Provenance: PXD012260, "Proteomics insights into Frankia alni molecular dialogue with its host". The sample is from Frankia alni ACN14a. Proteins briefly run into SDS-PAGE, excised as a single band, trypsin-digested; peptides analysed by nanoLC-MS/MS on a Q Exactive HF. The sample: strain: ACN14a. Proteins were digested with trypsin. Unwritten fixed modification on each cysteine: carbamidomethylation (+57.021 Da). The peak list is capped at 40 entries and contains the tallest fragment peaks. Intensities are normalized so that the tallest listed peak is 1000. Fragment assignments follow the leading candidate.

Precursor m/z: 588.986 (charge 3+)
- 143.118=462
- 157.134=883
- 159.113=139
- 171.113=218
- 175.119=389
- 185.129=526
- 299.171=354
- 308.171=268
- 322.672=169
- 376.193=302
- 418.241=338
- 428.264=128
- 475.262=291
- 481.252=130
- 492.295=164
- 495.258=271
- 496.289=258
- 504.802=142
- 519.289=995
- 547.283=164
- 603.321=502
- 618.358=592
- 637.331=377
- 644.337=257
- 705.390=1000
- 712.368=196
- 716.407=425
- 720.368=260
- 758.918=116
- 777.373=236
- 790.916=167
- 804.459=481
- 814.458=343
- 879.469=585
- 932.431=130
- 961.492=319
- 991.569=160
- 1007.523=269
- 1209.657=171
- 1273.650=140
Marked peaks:
143.118 → int. VA-CO
157.134 → a2
171.113 → int. VA
175.119 → y1
185.129 → b2
308.171 → int. VAH
418.241 → y4
481.252 → b10^2+
492.295 → b5
519.289 → y5
618.358 → y6
637.331 → y13^2+
705.390 → y7
758.918 → y16-CH4SO^2+
790.916 → y16^2+
804.459 → y8
814.458 → b9
961.492 → b10
1209.657 → y13-CH4SO
1273.650 → y13
Proposed peptides: {"ALVAHPGPAM(ox)VSVTGSVR": 0.99}
Calculated mass: 1763.9352 Da | Share of listed intensity explained: 61% | Backbone bonds with an ion: 9 of 17 | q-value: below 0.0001 | Protein's organism: Frankia alni